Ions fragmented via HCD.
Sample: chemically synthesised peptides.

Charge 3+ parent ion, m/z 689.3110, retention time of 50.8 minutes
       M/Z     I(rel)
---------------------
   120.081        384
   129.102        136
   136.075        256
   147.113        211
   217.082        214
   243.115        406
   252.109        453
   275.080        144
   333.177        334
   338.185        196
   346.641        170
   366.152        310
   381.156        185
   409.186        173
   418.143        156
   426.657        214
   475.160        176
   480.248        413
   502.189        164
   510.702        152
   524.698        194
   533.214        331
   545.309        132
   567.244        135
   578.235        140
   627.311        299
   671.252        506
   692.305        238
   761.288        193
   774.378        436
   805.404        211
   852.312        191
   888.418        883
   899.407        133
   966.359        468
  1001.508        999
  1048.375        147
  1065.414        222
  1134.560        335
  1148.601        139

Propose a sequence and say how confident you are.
{"NHNPDNC[Carbamidomethyl]NVLNFFFADK": "99%"}

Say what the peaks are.
120.081: Imm-F | 129.102: y_1-H2O | 147.113: y_1 | 252.109: b_2 | 275.080: internal NC[Carbamidomethyl] | 333.177: y_3 | 346.641: b_6++ | 366.152: b_3 | 409.186: internal NFF | 418.143: b_7-NH3++ | 426.657: b_7++ | 475.160: b_8-NH3++ | 480.248: y_4 | 524.698: b_9-NH3++ | 533.214: b_9++ | 578.235: b_5 | 627.311: y_5 | 774.378: y_6 | 852.312: b_7 | 888.418: y_7 | 899.407: y_15-NH3++ | 966.359: b_8 | 1001.508: y_8 | 1048.375: b_9-NH3 | 1065.414: b_9

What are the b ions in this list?
b2, b3, b5, b6, b7, b8 and b9.